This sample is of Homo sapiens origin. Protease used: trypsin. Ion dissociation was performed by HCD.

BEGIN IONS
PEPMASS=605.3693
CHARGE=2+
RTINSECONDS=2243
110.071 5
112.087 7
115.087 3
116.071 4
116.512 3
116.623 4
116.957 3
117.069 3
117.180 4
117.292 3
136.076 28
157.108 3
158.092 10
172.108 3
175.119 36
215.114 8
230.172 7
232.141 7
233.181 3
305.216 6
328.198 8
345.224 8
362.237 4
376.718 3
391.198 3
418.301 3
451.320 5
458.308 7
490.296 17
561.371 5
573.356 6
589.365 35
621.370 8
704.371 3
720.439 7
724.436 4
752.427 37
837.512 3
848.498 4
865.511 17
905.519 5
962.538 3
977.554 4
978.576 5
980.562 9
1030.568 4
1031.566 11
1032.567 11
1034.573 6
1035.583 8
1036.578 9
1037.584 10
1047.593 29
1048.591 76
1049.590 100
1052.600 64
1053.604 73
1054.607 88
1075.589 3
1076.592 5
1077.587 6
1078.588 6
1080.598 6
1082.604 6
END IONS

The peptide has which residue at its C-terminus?
Arginine, symbol R.

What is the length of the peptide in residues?
8 residues long.

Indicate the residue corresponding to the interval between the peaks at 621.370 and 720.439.
With a residue mass of 99.068, valine (V) matches the gap of 99.069.

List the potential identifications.
(+304.21)-GQVYILGR (prob. 0.99)

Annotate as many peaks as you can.
immonium R-NH3 112.09; immonium Y 136.08; y1-H2O 157.11; y1-NH3 158.09; y1 175.12; y2-NH3 215.11; y2 232.14; cleaved tag 305.22; y3-NH3 328.20; y3 345.22; b1 362.24; internal-QVY 391.20; y4 458.31; b2 490.30; a3 561.37; b3 589.37; y5 621.37; y6 720.44; a4 724.44; b4 752.43; a5 837.51; y7 848.50; b5 865.51

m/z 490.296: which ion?
The peak at m/z 490.296 belongs to b2, i.e. the first 2 residues (GQ), charge 1+.

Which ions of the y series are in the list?
y1, y2, y3, y4, y5, y6 and y7.

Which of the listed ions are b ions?
b1, b2, b3, b4 and b5.

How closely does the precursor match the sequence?
Calc. m/z 605.3674, error +3.2 ppm.